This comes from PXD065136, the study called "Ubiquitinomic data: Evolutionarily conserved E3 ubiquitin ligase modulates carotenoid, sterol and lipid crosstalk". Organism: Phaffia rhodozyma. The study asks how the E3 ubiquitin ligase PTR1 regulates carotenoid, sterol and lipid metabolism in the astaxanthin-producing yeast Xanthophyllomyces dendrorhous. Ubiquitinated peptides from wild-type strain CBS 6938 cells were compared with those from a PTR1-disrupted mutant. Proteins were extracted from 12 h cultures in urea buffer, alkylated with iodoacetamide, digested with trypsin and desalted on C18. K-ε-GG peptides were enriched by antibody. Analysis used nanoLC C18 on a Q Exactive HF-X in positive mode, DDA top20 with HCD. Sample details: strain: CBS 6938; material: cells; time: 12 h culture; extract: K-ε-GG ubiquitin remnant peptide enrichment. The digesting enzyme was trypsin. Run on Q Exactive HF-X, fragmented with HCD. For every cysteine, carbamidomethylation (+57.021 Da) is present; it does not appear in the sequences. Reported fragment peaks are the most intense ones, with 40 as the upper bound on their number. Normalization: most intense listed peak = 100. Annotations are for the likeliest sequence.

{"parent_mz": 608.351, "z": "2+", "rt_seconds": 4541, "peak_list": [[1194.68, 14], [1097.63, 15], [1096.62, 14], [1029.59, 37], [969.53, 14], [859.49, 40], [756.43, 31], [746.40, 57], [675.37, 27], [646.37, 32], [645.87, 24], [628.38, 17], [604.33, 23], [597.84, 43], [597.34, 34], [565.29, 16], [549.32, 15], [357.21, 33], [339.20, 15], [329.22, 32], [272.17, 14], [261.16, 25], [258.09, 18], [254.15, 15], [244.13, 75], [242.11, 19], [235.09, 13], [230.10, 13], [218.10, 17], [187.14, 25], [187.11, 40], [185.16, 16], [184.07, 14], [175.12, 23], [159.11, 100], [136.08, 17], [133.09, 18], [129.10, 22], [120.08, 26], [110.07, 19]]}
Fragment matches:
129.10,y1-H2O
159.11,a2
187.11,b2
244.13,b3
261.16,y2
329.22,a4
339.20,b4-H2O
357.21,b4
604.33,y5
675.37,y6
746.40,y7
859.49,y8
1029.59,y10
Top hit: SVGLIAATLENK
How sure: firm
Mods: none
Molecular formula: C53H94N14O18
Calculated monoisotopic mass: 1214.6871 Da
Bonds covered: 7 of 11
Source protein: Ribosome biogenesis protein ERB1 (ERB1, A0A0F7SWT5)
Taxon: Phaffia rhodozyma